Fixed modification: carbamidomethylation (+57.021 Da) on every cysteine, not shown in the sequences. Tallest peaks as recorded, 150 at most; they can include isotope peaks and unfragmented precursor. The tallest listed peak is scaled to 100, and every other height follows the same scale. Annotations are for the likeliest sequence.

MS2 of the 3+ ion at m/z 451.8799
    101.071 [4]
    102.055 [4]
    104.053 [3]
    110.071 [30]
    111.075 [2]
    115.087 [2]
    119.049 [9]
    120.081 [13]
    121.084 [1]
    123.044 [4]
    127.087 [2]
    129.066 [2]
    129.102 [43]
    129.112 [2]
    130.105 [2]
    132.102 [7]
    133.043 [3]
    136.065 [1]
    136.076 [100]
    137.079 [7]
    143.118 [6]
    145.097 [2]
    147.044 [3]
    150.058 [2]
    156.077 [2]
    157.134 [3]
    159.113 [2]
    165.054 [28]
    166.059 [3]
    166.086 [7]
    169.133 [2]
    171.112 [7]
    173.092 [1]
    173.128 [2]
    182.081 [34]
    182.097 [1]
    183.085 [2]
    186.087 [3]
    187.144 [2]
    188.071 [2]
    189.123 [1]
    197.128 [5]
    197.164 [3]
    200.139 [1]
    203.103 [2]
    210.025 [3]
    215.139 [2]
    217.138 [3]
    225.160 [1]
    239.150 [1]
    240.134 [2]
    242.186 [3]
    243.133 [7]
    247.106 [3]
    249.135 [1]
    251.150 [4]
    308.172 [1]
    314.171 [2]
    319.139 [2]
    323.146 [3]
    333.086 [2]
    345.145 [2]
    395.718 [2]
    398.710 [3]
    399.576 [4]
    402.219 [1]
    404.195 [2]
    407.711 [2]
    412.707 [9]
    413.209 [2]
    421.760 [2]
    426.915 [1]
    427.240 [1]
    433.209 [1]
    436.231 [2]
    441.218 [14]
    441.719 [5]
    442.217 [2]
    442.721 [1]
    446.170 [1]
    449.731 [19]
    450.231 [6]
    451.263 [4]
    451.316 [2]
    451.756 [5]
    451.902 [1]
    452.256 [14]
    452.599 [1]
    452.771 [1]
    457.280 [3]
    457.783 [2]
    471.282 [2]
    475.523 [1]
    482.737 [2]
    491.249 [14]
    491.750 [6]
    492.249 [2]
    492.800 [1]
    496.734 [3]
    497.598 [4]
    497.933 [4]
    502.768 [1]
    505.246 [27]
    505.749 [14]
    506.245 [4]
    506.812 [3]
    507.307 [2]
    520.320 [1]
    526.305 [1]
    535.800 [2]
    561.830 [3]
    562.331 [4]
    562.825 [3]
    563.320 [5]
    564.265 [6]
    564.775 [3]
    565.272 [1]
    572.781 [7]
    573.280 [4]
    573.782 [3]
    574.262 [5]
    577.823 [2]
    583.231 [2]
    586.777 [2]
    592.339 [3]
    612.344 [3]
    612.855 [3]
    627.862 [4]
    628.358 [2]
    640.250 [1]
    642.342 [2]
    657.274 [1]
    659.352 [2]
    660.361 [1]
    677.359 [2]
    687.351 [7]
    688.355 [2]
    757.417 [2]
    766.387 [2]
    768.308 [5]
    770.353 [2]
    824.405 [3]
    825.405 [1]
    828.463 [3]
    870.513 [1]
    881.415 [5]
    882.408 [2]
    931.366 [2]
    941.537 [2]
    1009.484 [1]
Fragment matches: y1 +Y (182.08); y2 +Y (345.15); b2 +KI (242.19); b3 +C (402.22); b5 +GD (574.26); b6 +I (687.35); b7 +H (824.41); b7++ (412.71); b8++ +G (441.22); b9 +Q (1009.48); b9++ (505.25); b10++ +Y (586.78); b2-NH3 (225.16); b7-NH3++ (404.20); b9-NH3++ (496.73); a6 (659.35); internal GQ (186.09); internal IH (251.15); internal IHG (308.17); internal HGQ (323.15); internal CGD (333.09); internal IHGQ (436.23); internal ICGD (446.17); Imm-Q (101.07); Imm-H (110.07); Imm-C(cam) (133.04); Imm-Y (136.08); Imm-H iso1 (111.08); Imm-Y iso1 (137.08); y1 iso1 (183.09); b7++ iso1 (413.21); b8++ iso1 (441.72); b8++ iso2 (442.22); b8++ iso3 (442.72); b9++ iso1 (505.75); a6 iso1 (660.36); b6 iso1 (688.36); b7 iso1 (825.41)
Best candidate: KICGDIHGQYY
P(correct): 99%
Other candidates: none
Modifications: only the fixed ones
Molecular formula: C60H88N16O18S
Calculated mass: 1352.6183 Da
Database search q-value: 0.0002

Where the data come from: The biological material was derived from Homo sapiens. The sample: material: prefrontal cortex, sarkosyl-insoluble filament extract; clinical group: FTLD-TDP type C; extract: sarkosyl-insoluble, chymotrypsin digest; fraction: 3. Digested with chymotrypsin. For these measurements the instrument was Q Exactive Plus and fragmentation was done by HCD.